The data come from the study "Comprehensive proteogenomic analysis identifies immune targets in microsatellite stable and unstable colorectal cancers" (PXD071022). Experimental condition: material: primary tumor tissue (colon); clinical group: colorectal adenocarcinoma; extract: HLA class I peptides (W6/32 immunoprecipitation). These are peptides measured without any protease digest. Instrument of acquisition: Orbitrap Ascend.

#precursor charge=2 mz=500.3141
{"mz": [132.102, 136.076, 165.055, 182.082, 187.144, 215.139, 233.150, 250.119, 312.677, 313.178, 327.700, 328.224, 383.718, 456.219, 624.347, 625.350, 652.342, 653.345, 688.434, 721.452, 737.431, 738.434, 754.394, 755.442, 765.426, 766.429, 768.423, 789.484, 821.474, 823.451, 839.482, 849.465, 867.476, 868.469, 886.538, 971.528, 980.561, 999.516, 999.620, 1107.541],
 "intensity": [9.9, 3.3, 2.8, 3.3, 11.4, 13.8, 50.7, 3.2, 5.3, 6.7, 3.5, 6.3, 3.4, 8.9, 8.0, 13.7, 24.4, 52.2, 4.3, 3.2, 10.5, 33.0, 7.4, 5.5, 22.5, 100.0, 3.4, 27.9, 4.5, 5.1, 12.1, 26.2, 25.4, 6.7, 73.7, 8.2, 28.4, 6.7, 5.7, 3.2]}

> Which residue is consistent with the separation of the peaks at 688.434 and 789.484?
The distance between the peaks is 101.050, which fits the residue mass of threonine (T), 101.048.

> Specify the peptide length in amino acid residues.
Length: 9 residues.

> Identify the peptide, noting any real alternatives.
IPTSRVITL
Posterior probability: 0.99

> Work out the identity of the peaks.
y1 132.102, y2-H2O 215.139, y2 233.150, b6(2+) 327.700, y3-H2O 328.224, y6 688.434, y7 789.484, y8 886.538, precursor 999.620

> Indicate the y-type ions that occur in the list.
y1, y2, y6, y7 and y8.